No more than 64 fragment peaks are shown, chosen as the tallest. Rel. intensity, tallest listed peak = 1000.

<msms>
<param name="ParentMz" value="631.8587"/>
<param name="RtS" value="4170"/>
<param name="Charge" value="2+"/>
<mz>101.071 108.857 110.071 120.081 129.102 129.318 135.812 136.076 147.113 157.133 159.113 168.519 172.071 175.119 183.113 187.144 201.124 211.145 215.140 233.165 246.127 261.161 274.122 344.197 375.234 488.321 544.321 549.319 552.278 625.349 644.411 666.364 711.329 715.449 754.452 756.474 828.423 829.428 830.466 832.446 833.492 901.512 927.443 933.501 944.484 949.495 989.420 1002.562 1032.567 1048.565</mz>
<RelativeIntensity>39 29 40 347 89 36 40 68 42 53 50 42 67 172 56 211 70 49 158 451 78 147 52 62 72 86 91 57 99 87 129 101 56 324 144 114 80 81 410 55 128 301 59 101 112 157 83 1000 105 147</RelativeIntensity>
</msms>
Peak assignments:
y1+	175.119
y3+	375.234
y4+	488.321
y6+	644.411
y7+	715.449
y8+	830.466
y9+	901.512
y10+	1002.562
b2+	261.161
y11-H2O++	549.319
b3-H2O+	344.197
a2+	233.165
VT-H2O internal	183.113
IT-CO internal	187.144
VT internal	201.124
IT internal	215.140
immonium F	120.081
Call: FITADAGVLVTR
Estimated confidence: 99%
Calculated monoisotopic mass: 1261.7030 Da; Matched intensity: 61%; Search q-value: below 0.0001; Protein: Diaminopimelate decarboxylase (TGME49_278740, S8EW98); Protein's organism: Toxoplasma gondii; Residues whose order the peaks leave open: F1-I2, G7-V8, V10-T11

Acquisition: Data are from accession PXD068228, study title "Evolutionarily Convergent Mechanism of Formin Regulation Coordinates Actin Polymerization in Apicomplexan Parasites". Biological source: Toxoplasma gondii ME49. The sample: strain: ME49; extract: in-gel tryptic digest. For digestion, trypsin was used. Acquisition instrument: Orbitrap Eclipse.